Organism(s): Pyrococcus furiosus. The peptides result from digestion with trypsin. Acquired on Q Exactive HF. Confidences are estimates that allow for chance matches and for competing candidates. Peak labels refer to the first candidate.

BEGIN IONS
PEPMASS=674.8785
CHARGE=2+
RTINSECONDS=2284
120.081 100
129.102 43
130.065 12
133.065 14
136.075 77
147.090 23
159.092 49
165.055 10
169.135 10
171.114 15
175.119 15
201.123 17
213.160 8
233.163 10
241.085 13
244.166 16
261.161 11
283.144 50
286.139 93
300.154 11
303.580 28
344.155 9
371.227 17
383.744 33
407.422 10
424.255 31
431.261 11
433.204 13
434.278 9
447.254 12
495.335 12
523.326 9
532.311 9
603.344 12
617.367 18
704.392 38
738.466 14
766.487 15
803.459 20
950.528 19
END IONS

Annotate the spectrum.
120.081,imm(F)
129.102,y(1)-18
171.114,b(2)
286.139,b(3)
344.155,int. ATGN
431.261,y(4)
532.311,y(5)
603.344,y(6)
704.392,y(7)
803.459,y(8)
950.528,y(9)

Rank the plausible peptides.
IGDIFVTATGNIK, confident, 99%

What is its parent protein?
Adenosylhomocysteinase (ahcY, P50251), residues 265 to 277.